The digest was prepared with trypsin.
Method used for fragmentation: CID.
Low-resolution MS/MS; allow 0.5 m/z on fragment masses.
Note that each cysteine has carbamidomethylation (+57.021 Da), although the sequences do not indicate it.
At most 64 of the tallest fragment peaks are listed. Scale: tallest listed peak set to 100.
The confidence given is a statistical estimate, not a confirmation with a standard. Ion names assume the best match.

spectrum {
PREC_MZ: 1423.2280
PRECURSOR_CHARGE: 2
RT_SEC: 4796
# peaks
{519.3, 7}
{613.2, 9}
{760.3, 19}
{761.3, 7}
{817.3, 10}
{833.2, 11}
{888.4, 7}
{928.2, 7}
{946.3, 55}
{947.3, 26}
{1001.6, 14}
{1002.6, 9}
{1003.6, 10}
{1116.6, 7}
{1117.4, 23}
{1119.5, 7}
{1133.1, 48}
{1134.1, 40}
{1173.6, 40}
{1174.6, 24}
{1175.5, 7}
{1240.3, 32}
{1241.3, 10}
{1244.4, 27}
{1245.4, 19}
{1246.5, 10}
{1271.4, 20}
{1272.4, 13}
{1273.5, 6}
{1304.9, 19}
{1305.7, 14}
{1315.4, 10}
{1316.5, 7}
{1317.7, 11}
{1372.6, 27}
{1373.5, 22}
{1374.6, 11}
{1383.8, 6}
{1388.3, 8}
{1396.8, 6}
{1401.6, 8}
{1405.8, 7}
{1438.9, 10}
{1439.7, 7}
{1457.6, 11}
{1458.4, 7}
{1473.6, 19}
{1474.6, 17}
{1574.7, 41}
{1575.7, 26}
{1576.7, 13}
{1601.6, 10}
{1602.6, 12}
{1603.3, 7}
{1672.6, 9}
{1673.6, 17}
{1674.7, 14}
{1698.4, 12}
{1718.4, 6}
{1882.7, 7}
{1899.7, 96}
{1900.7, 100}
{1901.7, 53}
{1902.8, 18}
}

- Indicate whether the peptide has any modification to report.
  None.

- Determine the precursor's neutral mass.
  The neutral mass is 2844.441 Da, from (m/z − 1.00728) × 2.

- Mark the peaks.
  519.3: y5
888.4: y8 +QQI
1001.6: y9 +L
1116.6: y10 +D
1173.6: y11 +G
1244.4: y12 +A
1315.4: y13 +A
1574.7: y16 +TTG
1673.6: y17 +V
1899.7: y19 +PE
1117.4: y22++ +FGE
613.2: b6
817.3: b8 +FG
946.3: b9 +E
1271.4: b12 +PEV
1601.6: b16
1672.6: b17 +A
1882.7: y19-NH3
928.2: b9-H2O
760.3: y7 or b7
1372.6: b13 or y14
1473.6: b14 or y15
947.3: b9 isotope
1002.6: y9 isotope
1174.6: y11 isotope
1245.4: y12 isotope
1272.4: b12 isotope
1316.5: y13 isotope
1575.7: y16 isotope
1602.6: b16 isotope
1674.7: y17 isotope
1900.7: y19 isotope

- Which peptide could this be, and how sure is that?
  #1 AAEEVIFGEPEVTTGAAGDLQQITSLAK (confidence 99%)